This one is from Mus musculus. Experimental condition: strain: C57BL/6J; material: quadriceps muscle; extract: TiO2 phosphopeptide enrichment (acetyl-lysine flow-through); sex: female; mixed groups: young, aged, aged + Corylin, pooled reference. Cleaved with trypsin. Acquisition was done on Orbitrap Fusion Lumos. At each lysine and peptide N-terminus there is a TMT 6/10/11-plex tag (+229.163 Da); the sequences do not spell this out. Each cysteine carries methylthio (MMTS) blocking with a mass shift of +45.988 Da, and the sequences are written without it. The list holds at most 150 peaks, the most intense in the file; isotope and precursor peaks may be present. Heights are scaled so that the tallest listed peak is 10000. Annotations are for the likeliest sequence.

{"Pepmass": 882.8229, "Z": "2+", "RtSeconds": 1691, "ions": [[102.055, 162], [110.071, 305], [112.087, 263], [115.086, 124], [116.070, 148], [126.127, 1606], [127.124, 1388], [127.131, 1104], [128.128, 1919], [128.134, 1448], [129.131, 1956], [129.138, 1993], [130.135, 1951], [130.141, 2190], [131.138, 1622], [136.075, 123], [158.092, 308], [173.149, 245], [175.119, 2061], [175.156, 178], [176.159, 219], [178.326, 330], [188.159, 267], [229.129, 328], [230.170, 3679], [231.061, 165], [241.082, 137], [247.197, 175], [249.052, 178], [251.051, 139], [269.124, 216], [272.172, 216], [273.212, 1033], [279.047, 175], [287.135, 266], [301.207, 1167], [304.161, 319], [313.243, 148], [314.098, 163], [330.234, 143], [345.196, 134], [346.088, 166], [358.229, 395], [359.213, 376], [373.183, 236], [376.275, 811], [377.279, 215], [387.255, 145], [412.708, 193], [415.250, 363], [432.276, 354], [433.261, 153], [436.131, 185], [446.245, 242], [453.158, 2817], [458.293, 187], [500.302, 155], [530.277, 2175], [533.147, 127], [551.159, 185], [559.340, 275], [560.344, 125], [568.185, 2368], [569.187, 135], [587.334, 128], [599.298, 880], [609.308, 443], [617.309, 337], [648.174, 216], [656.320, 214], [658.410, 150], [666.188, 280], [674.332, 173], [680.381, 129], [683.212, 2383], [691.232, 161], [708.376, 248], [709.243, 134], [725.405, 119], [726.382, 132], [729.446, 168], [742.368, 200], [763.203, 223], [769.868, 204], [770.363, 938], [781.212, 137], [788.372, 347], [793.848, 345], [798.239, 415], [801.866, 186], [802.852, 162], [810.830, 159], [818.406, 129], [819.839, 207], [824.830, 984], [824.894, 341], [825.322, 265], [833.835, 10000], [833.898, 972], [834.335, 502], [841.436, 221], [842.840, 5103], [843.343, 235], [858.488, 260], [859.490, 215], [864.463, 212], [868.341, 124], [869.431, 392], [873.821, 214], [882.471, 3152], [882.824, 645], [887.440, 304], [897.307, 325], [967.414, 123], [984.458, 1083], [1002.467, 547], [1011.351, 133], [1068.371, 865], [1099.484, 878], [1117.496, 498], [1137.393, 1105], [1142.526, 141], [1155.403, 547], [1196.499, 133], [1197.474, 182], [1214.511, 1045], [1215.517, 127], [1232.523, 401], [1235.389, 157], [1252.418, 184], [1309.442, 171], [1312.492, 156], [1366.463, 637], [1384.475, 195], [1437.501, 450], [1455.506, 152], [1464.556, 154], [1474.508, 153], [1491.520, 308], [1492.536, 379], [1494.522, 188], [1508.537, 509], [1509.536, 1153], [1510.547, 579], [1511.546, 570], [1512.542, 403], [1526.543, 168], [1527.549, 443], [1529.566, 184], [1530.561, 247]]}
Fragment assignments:
175.119 y1 +R
304.161 y2 +E
453.158 y3 +C
568.185 y4 +D
683.212 y5 +D
798.239 y6 +D
897.307 y7 +V
1011.351 y8 +N
1068.371 y9 +G
301.207 b1 +A
358.229 b2 +G
415.250 b3 +G
530.277 b4 +D
868.341 b7 +S(+79.97)GN
967.414 b8 +V
1312.492 b11 +DDD
158.092 y1-NH3
287.135 y2-NH3
436.131 y3-NH3
551.159 y4-NH3
666.188 y5-NH3
781.212 y6-NH3
1137.393 y10-H3PO4
1252.418 y11-H3PO4
1309.442 y12-H3PO4
1366.463 y13-H3PO4
599.298 b5-H3PO4
656.320 b6-H3PO4
770.363 b7-H3PO4
869.431 b8-H3PO4
984.458 b9-H3PO4
1099.484 b10-H3PO4
1214.511 b11-H3PO4
273.212 a1
330.234 a2
387.255 a3
833.835 precursor-H3PO4++
873.821 precursor-H2O++
882.824 precursor++
231.061 internal-DD
251.051 internal-CE-CO
279.047 internal-CE
346.088 internal-DDD
102.055 E immonium
112.087 R-NH3 immonium
230.170 intact tag
126.127 reporter ion
127.124 reporter ion
127.131 reporter ion
128.128 reporter ion
128.134 reporter ion
129.131 reporter ion
129.138 reporter ion
130.135 reporter ion
130.141 reporter ion
131.138 reporter ion
569.187 y4 isotope
834.335 precursor-H3PO4++ isotope
1215.517 b11-H3PO4 isotope
Peptide call: AGGDS(+79.97)GNVDDDCER
Conf.: 0.99
Modifications: phosphorylation on S5 | Chemical formula: C60[13C]4H103N19[15N]O32PS2 | Monoisotopic mass: 1763.6331 Da | Bonds covered: 13 of 13 | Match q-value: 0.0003 | Protein's organism: Mus musculus | Observed mass: 1763.631 Da